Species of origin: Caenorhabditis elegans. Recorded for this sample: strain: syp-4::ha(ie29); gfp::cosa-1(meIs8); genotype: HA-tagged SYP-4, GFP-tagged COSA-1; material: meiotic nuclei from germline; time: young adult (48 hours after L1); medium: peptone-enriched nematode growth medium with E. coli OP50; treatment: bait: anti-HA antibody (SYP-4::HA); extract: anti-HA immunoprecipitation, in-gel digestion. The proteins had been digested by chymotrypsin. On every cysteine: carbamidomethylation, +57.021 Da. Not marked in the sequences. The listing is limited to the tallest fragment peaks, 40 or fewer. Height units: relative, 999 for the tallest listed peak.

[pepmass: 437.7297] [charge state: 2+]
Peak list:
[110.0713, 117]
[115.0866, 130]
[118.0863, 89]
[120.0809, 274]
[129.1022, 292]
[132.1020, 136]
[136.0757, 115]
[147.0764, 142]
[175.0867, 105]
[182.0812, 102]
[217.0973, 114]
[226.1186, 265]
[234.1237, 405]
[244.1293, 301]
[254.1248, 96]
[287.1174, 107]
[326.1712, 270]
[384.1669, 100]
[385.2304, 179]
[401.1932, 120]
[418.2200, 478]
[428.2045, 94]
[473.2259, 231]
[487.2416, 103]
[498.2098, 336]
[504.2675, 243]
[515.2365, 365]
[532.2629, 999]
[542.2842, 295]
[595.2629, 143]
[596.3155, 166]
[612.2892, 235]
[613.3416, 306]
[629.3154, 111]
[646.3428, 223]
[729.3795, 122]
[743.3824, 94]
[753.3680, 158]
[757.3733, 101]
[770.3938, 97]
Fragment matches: 118.0863 -> y1 | 120.0809 -> imm(F) | 226.1186 -> internal-PQ | 234.1237 -> a2 | 326.1712 -> y3-NH3 | 401.1932 -> b3-NH3 | 418.2200 -> b3 | 504.2675 -> a4 | 515.2365 -> b4-NH3 | 532.2629 -> b4 | 596.3155 -> y5-NH3 | 612.2892 -> b5-NH3 | 613.3416 -> y5 | 629.3154 -> b5 | 729.3795 -> a6 | 743.3824 -> y6-NH3 | 757.3733 -> b6
Suggested sequence: NFRNPQV
Confidence: 0.99
Modified residues: none
Theoretical neutral mass: 873.4457 Da
Bond coverage: 5 of 6
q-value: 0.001
Protein's organism: Caenorhabditis elegans
Order not fixed by the main ion series: N1-F2